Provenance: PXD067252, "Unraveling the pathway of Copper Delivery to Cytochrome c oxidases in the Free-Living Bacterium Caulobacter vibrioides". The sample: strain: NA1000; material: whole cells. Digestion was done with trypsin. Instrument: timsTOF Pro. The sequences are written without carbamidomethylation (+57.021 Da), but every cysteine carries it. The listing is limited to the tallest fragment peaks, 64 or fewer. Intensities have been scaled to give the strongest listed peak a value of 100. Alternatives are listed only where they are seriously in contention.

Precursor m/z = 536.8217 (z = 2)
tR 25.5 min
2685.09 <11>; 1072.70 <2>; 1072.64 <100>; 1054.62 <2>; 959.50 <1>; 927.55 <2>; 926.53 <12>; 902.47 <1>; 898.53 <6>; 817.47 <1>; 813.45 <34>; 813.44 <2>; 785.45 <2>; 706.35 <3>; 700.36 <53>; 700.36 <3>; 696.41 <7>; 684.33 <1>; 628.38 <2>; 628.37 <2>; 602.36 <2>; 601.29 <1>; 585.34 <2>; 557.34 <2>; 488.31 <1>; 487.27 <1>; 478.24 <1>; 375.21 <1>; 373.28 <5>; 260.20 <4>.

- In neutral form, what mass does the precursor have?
  By the relation M = (m/z − 1.00728) × 2, M is 1071.629 Da.

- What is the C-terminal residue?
  K, that is, lysine.

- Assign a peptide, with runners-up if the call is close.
  VRETVDLIK
How sure: 99%
Not ruled out: -

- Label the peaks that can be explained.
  {"parent": 1072.64, "b6": 700.36, "b7": 813.45, "b8": 926.53, "a8": 898.53, "y3": 373.28, "y2": 260.20, "b5": 585.34, "a7": 785.45, "a5": 557.34, "y7": 817.47, "y4": 488.31}

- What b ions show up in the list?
  b5, b6, b7 and b8.

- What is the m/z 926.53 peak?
  The ion observed at m/z 926.53 is b8. It represents the first 8 residues (VRETVDLI), charge 1+.

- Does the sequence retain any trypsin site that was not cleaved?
  Cleavage was missed after R2, for a total of 1.

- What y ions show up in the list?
  y2, y3, y4 and y7.